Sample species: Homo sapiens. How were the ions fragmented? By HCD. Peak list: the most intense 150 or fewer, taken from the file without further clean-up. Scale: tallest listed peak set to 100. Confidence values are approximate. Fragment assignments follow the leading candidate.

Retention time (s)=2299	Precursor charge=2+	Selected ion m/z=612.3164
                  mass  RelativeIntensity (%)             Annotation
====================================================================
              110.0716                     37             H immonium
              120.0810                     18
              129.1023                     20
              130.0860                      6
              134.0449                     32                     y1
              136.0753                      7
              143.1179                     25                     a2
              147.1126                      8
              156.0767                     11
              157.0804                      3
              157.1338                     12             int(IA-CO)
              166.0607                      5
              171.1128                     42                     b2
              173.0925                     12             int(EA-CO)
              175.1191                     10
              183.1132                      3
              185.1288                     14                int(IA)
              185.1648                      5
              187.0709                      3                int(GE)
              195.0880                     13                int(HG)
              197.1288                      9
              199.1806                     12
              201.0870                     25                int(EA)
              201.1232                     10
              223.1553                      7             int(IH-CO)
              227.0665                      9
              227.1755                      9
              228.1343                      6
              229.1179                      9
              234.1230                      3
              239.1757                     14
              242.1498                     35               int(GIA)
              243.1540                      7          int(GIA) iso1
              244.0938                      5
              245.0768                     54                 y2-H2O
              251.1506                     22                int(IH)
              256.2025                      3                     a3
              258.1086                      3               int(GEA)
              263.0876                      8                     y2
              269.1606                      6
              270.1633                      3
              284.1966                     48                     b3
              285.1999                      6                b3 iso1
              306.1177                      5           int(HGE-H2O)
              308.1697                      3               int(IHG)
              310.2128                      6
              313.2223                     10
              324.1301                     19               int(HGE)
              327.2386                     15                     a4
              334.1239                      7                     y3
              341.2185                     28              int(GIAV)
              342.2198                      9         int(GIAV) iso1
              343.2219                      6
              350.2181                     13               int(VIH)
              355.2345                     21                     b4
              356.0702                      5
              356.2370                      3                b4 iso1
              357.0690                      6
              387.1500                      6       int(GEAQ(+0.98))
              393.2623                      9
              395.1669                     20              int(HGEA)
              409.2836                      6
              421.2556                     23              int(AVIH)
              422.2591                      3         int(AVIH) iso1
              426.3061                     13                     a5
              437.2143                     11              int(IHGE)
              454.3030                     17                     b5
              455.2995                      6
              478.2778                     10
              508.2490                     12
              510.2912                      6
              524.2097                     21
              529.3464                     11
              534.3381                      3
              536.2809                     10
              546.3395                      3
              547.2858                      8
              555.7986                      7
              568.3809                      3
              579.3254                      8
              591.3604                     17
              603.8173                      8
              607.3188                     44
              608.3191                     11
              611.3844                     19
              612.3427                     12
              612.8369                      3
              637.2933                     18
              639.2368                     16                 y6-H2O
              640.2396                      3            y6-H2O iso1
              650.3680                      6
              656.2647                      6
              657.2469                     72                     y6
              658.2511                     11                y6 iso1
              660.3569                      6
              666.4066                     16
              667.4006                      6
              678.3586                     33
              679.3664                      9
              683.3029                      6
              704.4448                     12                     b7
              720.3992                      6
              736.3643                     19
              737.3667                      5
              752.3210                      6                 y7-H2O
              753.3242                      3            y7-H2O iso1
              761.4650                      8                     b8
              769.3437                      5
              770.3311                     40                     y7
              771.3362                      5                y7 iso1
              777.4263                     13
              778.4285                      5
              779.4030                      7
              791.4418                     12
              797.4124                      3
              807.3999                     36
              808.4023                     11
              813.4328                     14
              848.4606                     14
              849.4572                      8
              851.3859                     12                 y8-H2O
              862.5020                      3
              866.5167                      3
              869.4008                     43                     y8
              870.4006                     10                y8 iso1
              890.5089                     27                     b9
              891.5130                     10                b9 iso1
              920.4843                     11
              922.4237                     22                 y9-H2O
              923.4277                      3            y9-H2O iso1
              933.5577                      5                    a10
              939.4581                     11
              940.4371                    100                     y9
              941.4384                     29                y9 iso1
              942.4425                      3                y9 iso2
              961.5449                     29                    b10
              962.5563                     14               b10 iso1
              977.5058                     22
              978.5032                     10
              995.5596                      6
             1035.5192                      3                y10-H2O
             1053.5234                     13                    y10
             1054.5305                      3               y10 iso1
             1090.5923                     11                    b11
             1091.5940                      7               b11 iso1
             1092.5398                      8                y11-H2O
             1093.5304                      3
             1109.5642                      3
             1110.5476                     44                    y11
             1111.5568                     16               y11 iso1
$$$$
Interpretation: LGIAVIHGEAQ(+0.98)D (99%)
Chemical formula: C53H86N14O19
Theoretical neutral mass: 1222.6194 Da
Error: -0.9 ppm
Explained intensity: 60%
Measured neutral mass: 1222.618 Da